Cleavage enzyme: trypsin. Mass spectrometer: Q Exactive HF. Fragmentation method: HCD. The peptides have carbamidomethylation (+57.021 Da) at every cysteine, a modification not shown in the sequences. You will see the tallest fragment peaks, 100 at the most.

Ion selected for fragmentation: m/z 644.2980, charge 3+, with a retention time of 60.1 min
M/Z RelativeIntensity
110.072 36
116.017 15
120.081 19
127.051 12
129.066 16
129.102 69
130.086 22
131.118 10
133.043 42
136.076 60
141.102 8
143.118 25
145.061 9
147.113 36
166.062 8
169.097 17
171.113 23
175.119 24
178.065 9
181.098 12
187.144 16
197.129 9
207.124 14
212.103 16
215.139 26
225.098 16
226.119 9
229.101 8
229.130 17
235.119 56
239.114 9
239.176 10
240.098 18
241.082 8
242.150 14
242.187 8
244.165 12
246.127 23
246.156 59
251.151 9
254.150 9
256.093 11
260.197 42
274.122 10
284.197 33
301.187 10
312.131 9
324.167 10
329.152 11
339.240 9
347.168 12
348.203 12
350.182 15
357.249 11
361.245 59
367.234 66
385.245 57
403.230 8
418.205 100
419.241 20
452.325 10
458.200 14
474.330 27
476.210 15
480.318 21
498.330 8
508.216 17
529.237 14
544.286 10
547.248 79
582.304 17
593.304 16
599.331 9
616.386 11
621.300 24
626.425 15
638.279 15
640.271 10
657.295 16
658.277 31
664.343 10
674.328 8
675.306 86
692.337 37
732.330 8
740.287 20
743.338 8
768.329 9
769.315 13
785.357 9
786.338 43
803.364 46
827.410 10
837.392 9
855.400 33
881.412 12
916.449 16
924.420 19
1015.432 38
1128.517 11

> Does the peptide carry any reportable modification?
None.

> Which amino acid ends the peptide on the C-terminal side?
A = alanine.

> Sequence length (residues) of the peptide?
The peptide is 17 residues long.

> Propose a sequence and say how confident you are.
1. GSEPHLAYCLQQEGDRA | 99%

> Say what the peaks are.
110.072: immonium H | 127.051: b2-H2O | 133.043: immonium C(cam) | 136.076: immonium Y | 145.061: b2 | 181.098: y3^2 | 207.124: PH-CO internal | 229.130: y2-NH3 | 235.119: PH internal | 242.150: LQ internal | 246.127: CL-CO internal | 246.156: y2 | 251.151: HL internal | 256.093: b3-H2O | 274.122: CL internal | 329.152: y6-H2O^2 | 348.203: PHL internal | 418.205: y4 | 419.241: PHLA internal | 458.200: EGDR internal | 508.216: b5 | 529.237: y5-H2O | 547.248: y5 | 582.304: PHLAY internal | 593.304: a6 | 621.300: b6 | 657.295: y6-H2O | 658.277: y6-NH3 | 664.343: a7 | 674.328: b7-H2O | 675.306: y6 | 692.337: b7 | 785.357: y7-H2O | 786.338: y7-NH3 | 803.364: y7 | 827.410: a8 | 837.392: b8-H2O | 855.400: b8 | 916.449: y8 | 1015.432: b9 | 1128.517: b10

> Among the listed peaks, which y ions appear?
y2, y3, y4, y5, y6, y7 and y8.